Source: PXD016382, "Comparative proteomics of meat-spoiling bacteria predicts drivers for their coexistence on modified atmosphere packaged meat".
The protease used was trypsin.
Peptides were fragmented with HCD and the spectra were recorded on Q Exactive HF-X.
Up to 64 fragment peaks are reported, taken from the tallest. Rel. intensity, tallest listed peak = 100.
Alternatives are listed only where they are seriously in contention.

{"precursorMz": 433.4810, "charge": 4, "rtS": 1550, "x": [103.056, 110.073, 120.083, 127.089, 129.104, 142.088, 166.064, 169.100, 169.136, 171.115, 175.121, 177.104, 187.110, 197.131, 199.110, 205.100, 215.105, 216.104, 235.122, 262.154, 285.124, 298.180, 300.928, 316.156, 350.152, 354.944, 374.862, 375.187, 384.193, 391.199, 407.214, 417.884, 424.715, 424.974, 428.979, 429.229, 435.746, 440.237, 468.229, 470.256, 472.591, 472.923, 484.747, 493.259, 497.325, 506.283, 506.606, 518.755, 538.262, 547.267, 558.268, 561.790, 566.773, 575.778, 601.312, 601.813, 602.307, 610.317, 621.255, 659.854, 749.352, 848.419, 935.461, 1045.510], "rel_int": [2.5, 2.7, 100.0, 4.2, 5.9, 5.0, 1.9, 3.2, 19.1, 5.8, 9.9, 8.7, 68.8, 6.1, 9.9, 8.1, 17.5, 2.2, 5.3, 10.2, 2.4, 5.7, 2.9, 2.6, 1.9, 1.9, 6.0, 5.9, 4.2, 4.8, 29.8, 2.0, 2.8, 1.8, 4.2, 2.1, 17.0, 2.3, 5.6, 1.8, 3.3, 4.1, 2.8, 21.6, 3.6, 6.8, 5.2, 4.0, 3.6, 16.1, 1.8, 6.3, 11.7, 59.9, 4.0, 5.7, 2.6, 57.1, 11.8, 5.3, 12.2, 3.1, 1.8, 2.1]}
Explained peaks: 175.12 (y1); 497.33 (y4); 435.75 (y7(2+)); 493.26 (y8(2+)); 561.79 (y9(2+)); 374.86 (y9(3+)); 610.32 (y10(2+)); 407.21 (y10(3+)); 659.85 (y11(2+)); 440.24 (y11(3+)); 472.59 (y12(3+)); 215.11 (b2); 316.16 (b3); 484.75 (y8-NH3(2+)); 187.11 (a2); 428.98 (p-H2O(4+)); 298.18 (int. VTP); 350.15 (int. PHN[Deamidated]); 110.07 (imm H); 429.23 (p-H2O(4+) iso1); 472.92 (y12(3+) iso1)
Hits:
* DVTPVPHN[Deamidated]GC[Carbamidomethyl]RPPKR - 0.99
Calculated monoisotopic mass: 1729.8682 Da
Precursor mass error: +15.4 ppm
Explained intensity: 42%
Bonds covered: 9 of 14
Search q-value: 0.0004
Precursor neutral mass: 1729.895 Da
Residues whose order the peaks leave open: D1-V2, G9-R11, P12-K14